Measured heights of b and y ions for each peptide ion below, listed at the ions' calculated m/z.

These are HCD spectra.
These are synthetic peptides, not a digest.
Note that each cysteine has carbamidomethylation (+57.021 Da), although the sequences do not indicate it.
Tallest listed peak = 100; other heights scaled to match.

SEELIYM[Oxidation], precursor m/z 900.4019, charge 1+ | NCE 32
> 166.0532 | 32 [y1]
> 217.0819 | 39 [b2]
> 329.1166 | 71 [y2]
> 346.1245 | 100 [b3]
> 442.2006 | 7 [y3]
> 459.2086 | 65 [b4]
> 572.2926 | 5 [b5]

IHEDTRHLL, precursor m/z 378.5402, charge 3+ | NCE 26
> 132.1019 | 11 [y1]
> 245.1860 | 8 [y2]
> 251.1503 | 25 [b2]
> 320.2005 | 56 [y5(2+)]
> 376.6879 | 7 [b6(2+)]
> 380.1928 | 4 [b3]
> 382.2449 | 3 [y3]
> 442.2352 | 14 [y7(2+)]
> 445.2174 | 49 [b7(2+)]
> 495.2198 | 22 [b4]
> 501.7594 | 9 [b8(2+)]
> 510.7647 | 100 [y8(2+)]
> 538.3460 | 1 [y4]
> 639.3937 | 7 [y5]
> 752.3686 | 9 [b6]
> 754.4206 | 11 [y6]
> 883.4632 | 13 [y7]
> 889.4275 | 4 [b7]

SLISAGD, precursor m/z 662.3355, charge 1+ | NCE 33
> 134.0448 | 6 [y1]
> 191.0663 | 48 [y2]
> 201.1234 | 100 [b2]
> 262.1034 | 18 [y3]
> 314.2074 | 31 [b3]
> 349.1354 | 27 [y4]
> 401.2395 | 18 [b4]
> 462.2195 | 13 [y5]

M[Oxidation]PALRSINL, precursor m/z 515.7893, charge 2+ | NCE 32
> 132.1019 | 31 [y1]
> 245.0954 | 30 [b2]
> 246.1448 | 31 [y2]
> 316.1326 | 19 [b3]
> 336.6785 | 7 [b6(2+)]
> 393.2206 | 8 [b7(2+)]
> 429.2166 | 3 [b4]
> 442.2716 | 33 [y8(2+)]
> 450.2420 | 27 [b8(2+)]
> 602.3621 | 30 [y5]
> 672.3497 | 9 [b6]
> 715.4461 | 65 [y6]
> 785.4338 | 23 [b7]
> 786.4832 | 96 [y7]
> 883.5359 | 100 [y8]
> 899.4767 | 23 [b8]

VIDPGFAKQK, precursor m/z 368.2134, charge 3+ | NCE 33
> 147.1128 | 36 [y1]
> 213.1598 | 9 [b2]
> 275.1714 | 17 [y2]
> 339.7003 | 5 [y6(2+)]
> 388.2267 | 100 [y7(2+)]
> 403.2664 | 16 [y3]
> 445.7402 | 5 [y8(2+)]
> 474.3035 | 28 [y4]
> 502.2822 | 7 [y9(2+)]
> 621.3719 | 24 [y5]
> 629.3293 | 7 [b6]
> 678.3933 | 79 [y6]
> 775.4461 | 32 [y7]

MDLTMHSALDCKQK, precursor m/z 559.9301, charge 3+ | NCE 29
> 147.1128 | 9 [y1]
> 247.0747 | 39 [b2]
> 275.1714 | 6 [y2]
> 282.1521 | 6 [y4(2+)]
> 360.1588 | 5 [b3]
> 403.2664 | 3 [y3]
> 408.6726 | 1 [b7(2+)]
> 461.2065 | 1 [b4]
> 475.2422 | 3 [y8(2+)]
> 543.7717 | 24 [y9(2+)]
> 563.2970 | 17 [y4]
> 609.2919 | 22 [y10(2+)]
> 659.8157 | 45 [y11(2+)]
> 678.3239 | 12 [y5]
> 716.3578 | 63 [y12(2+)]
> 773.8713 | 100 [y13(2+)]
> 791.4080 | 10 [y6]
> 862.4451 | 11 [y7]
> 949.4772 | 22 [y8]
> 1086.5360 | 9 [y9]

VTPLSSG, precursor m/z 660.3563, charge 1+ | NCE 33
> 163.0713 | 3 [y2]
> 201.1234 | 10 [b2]
> 250.1034 | 15 [y3]
> 298.1761 | 48 [b3]
> 363.1874 | 5 [y4]
> 411.2602 | 3 [b4]
> 460.2402 | 100 [y5]
> 561.2878 | 7 [y6]

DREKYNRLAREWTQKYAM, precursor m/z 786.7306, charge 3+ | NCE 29
> 150.0583 | 22 [y1]
> 221.0954 | 33 [y2]
> 272.1353 | 22 [b2]
> 384.1588 | 22 [y3]
> 481.7438 | 33 [b7(2+)]
> 512.2537 | 22 [y4]
> 651.8549 | 22 [b10(2+)]
> 716.3762 | 33 [b11(2+)]
> 915.4594 | 67 [y14(2+)]
> 923.9690 | 33 [b14(2+)]
> 979.5069 | 100 [y15(2+)]
> 1044.0282 | 56 [y16(2+)]

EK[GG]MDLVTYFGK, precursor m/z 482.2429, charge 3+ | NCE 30
> 147.1128 | 9 [y1]
> 204.1343 | 25 [y2]
> 257.6367 | 1 [y4(2+)]
> 308.1605 | 5 [y5(2+)]
> 351.2027 | 55 [y3]
> 372.1878 | 8 [b2]
> 503.2282 | 3 [b3]
> 514.2660 | 29 [y4]
> 615.3137 | 100 [y5]
> 618.2552 | 9 [b4]
> 714.3821 | 15 [y6]
> 731.3392 | 38 [b5]
> 830.4077 | 4 [b6]